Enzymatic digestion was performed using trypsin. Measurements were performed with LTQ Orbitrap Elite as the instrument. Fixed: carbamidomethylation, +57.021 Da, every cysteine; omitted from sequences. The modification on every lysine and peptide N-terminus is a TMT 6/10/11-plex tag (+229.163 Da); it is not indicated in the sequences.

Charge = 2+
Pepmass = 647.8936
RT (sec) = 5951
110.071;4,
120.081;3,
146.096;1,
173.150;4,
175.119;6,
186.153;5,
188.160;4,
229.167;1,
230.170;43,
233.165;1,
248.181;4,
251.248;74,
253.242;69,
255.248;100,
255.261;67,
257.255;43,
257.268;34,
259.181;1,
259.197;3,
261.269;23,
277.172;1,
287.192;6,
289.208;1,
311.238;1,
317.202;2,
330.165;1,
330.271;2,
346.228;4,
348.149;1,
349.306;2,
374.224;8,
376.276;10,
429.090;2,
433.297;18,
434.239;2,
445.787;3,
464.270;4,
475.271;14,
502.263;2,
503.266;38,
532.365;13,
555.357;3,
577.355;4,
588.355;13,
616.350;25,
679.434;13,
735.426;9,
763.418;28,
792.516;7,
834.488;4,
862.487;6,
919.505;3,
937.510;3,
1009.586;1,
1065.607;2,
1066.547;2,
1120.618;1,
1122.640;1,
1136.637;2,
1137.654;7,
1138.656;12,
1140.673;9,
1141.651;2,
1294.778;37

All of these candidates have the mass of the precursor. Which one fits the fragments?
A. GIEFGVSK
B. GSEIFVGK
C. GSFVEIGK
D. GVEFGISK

B, which is GSEIFVGK.

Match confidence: 0.99
Assignments:
120.081 imm(F)
230.170 tag ion
259.197 a1
287.192 b1
330.165 int(SEI)
346.228 a2
374.224 b2
376.276 y1
433.297 y2
475.271 a3
503.266 b3
532.365 y3
588.355 a4
616.350 b4
679.434 y4
735.426 a5
763.418 b5
792.516 y5
834.488 a6
862.487 b6
919.505 b7
1294.778 precursor